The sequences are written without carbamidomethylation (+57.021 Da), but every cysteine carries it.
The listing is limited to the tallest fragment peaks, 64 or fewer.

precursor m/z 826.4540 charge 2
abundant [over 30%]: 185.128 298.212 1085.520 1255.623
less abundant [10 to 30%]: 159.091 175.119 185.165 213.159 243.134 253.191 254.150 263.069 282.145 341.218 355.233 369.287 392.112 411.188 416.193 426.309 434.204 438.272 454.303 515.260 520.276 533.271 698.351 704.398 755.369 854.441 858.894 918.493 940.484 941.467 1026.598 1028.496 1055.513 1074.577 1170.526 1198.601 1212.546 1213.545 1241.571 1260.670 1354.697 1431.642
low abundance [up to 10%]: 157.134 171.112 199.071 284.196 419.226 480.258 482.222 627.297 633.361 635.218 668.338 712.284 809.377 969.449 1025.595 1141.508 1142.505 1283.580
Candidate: IALVGLGSSVSSTAAYR
Match probability: 0.99
Other possibilities: none
Mods: none
Monoisotopic mass: 1650.8941 Da
Backbone bonds with an ion: 12 of 16
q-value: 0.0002
Identified fragments: a2 157.13; int(GL) 171.11; y1 175.12; b2 185.13; int(LV-CO) 185.17; int(LV) 213.16; int(ALV) 284.20; b3 298.21; int(ALVG) 341.22; a5 426.31; b5 454.30; y4 480.26; y6 668.34; y7 755.37; y8 854.44; y9 941.47; y10 1028.50; y11 1085.52; y12 1198.60; y13 1255.62; y14 1354.70
Probable second peptide in the scan: M[+15.9949]DEWGVDVALTGSQK (2+, m/z 826.38): b2 263.07; b3 392.11; y4 419.23; y5 520.28; y6 633.36; b5 635.22; y7 704.40; y9 918.49; y11 1074.58

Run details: The sample comes from Nicotiana benthamiana. Conditions of this sample: material: leaf; treatment: biotin labelling; time: 2 h; extract: streptavidin enrichment of biotinylated proteins. Digestion: trypsin. Fragmentation was carried out by HCD, with Q Exactive as the instrument.